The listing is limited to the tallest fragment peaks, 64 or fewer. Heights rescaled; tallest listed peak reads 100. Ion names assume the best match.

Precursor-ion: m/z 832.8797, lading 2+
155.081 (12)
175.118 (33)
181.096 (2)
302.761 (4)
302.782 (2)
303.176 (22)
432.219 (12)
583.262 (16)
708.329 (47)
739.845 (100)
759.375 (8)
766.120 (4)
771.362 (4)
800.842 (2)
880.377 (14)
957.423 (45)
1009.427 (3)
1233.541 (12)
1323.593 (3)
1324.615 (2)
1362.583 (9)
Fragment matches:
- 175.118: y1
- 303.176: y3
- 432.219: y4
- 708.329: y6
- 880.377: y8
- 1009.427: y9
- 583.262: y10^2
- 739.845: y13^2
- 957.423: b9
- 1233.541: b11
- 1362.583: b12
Putative peptide: ADLAEREGDFEEAGR (near certain)
Formula: C68H105N21O28
Calculated mass: 1663.7438 Da
Error: +0.6 ppm
Backbone bonds with an ion: 8 of 14
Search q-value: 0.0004
Observed mass: 1663.745 Da
Residues whose order the peaks leave open: A1-D2, L3-E5, G8-D9, F10-E11, A13-G14

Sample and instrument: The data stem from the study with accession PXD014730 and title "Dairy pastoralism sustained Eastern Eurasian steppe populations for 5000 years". The sample: organism: Homo sapiens (ancient); material: dental calculus; extract: demineralized, SP3 protein extraction. The peptides result from digestion with trypsin. The instrument was Q Exactive.